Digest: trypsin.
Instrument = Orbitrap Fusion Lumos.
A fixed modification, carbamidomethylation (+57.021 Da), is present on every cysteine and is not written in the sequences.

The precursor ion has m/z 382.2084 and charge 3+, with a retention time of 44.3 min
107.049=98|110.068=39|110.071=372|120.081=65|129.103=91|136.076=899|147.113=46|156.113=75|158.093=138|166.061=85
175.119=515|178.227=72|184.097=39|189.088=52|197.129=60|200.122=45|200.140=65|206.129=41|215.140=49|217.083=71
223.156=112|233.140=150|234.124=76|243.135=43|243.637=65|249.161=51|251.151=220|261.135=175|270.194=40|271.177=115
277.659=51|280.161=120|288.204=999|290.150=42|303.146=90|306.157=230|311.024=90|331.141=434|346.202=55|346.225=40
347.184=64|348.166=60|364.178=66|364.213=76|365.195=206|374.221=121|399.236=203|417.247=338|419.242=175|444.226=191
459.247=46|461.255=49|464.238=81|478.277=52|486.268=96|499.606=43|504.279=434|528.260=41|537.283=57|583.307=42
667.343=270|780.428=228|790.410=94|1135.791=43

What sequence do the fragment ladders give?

At charge 3+, a precursor m/z of 382.2084 gives a neutral mass of 1143.603 Da.

Series: y; read from: C-terminus; start: water plus a proton (19.018):
y1 175.119: +156.101 = R
y2 288.204: +113.085 = L/I
y3 417.247: +129.043 = E
y4 504.279: +87.032 = S
y5 667.343: +163.064 = Y
y6 780.428: +113.085 = L/I
Subtract the last y ion from the whole peptide (MH+): 364.18 = an unresolved gap

b series read N-terminus first; origin at a proton (1.007):
b? 365.195: +364.188 = an unresolved gap
b? 478.277: +113.082 = L/I

These steps get as far as <364.188>LYSELR, leaving the gaps open. Mass does not tell L from I, so L stands for either.

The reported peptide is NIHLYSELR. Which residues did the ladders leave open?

- NIH: calculated 364.186, observed 364.188
Whole peptide: calculated 1143.604 Da, measured 1143.603.

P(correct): 99%
Peak identities: 175.12 y1; 288.20 y2; 417.25 y3; 504.28 y4; 667.34 y5; 780.43 y6; 459.25 y7^2+; 365.20 b3; 478.28 b4; 158.09 y1-NH3; 270.19 y2-H2O; 271.18 y2-NH3; 399.24 y3-H2O; 200.12 y3-H2O^2+; 486.27 y4-H2O; 243.64 y4-H2O^2+; 347.18 b3-H2O; 348.17 b3-NH3; 461.26 b4-NH3; 200.14 a2; 189.09 internal SE-CO; 215.14 internal EL-CO; 217.08 internal SE; 223.16 internal IH-CO; 243.14 internal EL; 251.15 internal IH; 110.07 imm(H); 136.08 imm(Y)